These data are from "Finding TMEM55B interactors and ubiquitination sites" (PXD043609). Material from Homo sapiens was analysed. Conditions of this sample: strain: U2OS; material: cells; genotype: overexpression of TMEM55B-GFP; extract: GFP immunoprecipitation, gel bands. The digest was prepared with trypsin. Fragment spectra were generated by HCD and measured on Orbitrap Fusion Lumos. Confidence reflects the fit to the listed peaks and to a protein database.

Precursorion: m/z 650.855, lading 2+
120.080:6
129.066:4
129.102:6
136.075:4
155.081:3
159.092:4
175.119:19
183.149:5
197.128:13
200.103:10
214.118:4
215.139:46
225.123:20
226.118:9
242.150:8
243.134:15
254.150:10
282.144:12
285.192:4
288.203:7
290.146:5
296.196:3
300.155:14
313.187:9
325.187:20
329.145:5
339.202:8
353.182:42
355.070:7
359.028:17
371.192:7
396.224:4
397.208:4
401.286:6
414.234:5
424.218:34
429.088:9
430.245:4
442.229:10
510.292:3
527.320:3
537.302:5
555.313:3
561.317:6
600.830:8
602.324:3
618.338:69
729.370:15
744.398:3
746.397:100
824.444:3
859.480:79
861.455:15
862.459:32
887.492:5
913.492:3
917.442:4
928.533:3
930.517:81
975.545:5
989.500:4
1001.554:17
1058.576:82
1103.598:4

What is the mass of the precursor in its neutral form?
In daltons, 1299.695, from (m/z − 1.00728) × 2.

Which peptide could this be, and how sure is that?
  ELGAALQGC[Carbamidomethyl]LLR (confident, 99%)

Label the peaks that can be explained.
y6+ (746.397), y10+ (1058.576), y8+ (930.517), y7+ (859.480), y5+ (618.338), a2+ (215.139), b4-H2O+ (353.182), b5-H2O+ (424.218), b2-H2O+ (225.123), y1+ (175.119), y9+ (1001.554), y6-NH3+ (729.370), b2+ (243.134), b3+ (300.155), b3-H2O+ (282.144), int(GAA) (200.103), b5+ (442.229), int(ALQ) (313.187), int(LQ) (242.150), b4+ (371.192), y2+ (288.203), y4+ (561.317), y3+ (401.286), b6-H2O+ (537.302), a5+ (414.234), y7++ (430.245), int(GA) (129.066), b6+ (555.313), y8-NH3+ (913.492), a6+ (527.320)

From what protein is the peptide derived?
Non-receptor tyrosine-protein kinase TYK2 (TYK2, P29597), residues 528 to 539.